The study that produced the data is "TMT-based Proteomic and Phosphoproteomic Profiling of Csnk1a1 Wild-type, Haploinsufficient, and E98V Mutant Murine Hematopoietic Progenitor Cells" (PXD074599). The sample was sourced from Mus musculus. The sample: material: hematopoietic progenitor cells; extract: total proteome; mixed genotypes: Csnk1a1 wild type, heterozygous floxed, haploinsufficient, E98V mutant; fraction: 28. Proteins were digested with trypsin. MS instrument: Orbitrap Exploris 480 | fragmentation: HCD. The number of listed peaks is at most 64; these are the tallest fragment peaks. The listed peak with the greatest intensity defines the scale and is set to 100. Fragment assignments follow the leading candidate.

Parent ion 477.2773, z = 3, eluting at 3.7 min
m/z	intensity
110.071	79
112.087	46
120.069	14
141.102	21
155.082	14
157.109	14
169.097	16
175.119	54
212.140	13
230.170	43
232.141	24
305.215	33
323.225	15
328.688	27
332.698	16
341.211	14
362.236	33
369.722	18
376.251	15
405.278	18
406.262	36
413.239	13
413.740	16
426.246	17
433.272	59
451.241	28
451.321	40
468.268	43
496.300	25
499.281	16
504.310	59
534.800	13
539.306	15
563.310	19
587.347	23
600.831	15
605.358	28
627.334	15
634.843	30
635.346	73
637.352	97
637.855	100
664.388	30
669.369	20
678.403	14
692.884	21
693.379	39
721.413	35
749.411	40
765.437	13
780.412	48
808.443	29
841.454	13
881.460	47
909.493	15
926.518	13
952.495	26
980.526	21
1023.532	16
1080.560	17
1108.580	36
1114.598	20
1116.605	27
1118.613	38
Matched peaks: {"504.310": "b2", "433.272": "b1", "451.321": "y1", "305.215": "tag ion", "808.443": "y5-NH3", "605.358": "b3", "587.347": "b3-H2O", "980.526": "y7-NH3", "405.278": "a1", "499.281": "y7 2+", "909.493": "y6-NH3", "926.518": "y6", "413.239": "y5 2+"}
Proposed peptide: (+304.21)-QATADSTK(+304.21)
Certainty: tentative
Close rivals: (+304.21)-GAVTSGPAPRGR - speculative
Another sequence also explains some of the peaks.
Measured neutral mass: 1428.810 Da